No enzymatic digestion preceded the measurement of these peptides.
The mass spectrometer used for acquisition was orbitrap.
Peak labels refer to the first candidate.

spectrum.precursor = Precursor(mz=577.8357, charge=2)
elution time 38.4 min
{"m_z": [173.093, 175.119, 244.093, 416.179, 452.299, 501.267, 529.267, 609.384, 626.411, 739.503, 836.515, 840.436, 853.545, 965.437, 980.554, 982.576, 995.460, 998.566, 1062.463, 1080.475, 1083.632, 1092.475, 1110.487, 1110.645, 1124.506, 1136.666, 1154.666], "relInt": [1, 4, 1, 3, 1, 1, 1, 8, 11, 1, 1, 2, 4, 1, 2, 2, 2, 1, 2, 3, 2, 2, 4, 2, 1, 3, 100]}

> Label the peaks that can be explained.
y1 175.119; y5 626.411; y6 739.503; y7 853.545; y8 982.576; y9 1083.632; b2 173.093; b4 416.179; b5 529.267; b9 980.554; y5-NH3 609.384; y7-NH3 836.515; a5 501.267; parent 1154.666; PVVR internal 452.299

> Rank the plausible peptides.
ATENIPVVRR
How sure: 0.99

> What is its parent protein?
Parafibromin (CDC73, Q6P1J9), residues 79 to 88.

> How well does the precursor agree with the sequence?
We calculate m/z 577.8357, so the error is +0.1 ppm.

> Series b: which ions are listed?
b2, b4, b5 and b9.

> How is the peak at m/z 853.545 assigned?
The identity of the m/z 853.545 peak is y7: the last 7 residues (NIPVVRR), charge 1+.